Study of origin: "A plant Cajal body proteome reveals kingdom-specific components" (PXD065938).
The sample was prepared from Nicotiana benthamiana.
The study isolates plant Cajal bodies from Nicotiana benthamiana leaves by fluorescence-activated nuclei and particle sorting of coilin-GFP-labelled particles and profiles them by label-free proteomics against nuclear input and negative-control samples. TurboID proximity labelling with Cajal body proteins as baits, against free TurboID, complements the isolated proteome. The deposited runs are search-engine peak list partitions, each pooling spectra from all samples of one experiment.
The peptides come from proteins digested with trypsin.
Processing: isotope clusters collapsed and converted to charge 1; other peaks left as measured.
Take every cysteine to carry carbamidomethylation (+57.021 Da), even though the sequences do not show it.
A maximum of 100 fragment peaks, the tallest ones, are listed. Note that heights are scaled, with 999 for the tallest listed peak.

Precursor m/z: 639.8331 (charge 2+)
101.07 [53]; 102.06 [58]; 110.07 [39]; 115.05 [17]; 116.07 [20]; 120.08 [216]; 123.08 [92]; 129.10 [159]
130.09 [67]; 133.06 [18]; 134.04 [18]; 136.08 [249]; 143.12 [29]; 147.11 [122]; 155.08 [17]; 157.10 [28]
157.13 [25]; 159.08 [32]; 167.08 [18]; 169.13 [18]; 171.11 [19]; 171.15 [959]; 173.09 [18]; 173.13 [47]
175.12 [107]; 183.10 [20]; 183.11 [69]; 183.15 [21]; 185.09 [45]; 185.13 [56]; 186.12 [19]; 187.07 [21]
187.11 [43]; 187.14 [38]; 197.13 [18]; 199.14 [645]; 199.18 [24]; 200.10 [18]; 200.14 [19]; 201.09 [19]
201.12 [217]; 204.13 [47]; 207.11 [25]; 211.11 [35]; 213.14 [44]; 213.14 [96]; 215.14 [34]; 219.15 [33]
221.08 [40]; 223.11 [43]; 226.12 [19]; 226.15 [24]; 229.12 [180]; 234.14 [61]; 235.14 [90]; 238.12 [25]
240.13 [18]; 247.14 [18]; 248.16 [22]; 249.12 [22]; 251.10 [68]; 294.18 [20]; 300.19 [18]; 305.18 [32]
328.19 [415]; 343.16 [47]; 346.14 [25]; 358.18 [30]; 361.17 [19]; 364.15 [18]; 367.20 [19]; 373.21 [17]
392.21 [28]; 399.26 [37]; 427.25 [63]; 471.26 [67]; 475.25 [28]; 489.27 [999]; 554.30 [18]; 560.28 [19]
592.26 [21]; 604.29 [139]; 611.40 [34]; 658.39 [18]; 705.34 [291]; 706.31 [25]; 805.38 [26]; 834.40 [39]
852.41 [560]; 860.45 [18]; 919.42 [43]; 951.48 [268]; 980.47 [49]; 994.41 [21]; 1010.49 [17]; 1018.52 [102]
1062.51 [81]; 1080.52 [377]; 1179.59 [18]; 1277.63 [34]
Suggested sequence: VVEVFTDPSASK
Confidence in the match: confident
Modifications: none
Formula: C57H91N13O20
Mass error: +1.0 ppm
Matched intensity: 74%
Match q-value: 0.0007
Order not shown by the fragments: none
Explained peaks:
  147.11 y1 +K
  234.14 y2 +S
  305.18 y3 +A
  392.21 y4 +S
  489.27 y5 +P
  604.29 y6 +D
  705.34 y7 +T
  852.41 y8 +F
  951.48 y9 +V
  1080.52 y10 +E
  1179.59 y11 +V
  199.14 b2 +VV
  328.19 b3 +E
  427.25 b4 +V
  129.10 y1-H2O
  130.09 y1-NH3
  471.26 y5-H2O
  834.40 y8-H2O
  1062.51 y10-H2O
  171.15 a2
  300.19 a3
  399.26 a4
  157.10 internal PS-CO
  159.08 internal SA
  167.08 internal PS-H2O
  185.09 internal PS
  201.12 internal VE-CO
  211.11 internal VE-H2O
  219.15 internal VF-CO
  229.12 internal VE
  247.14 internal VF
  249.12 internal FT
  343.16 internal PSAS
  346.14 internal FTD-H2O
  364.15 internal FTD
  475.25 internal VEVF
  102.06 imm E
  120.08 imm F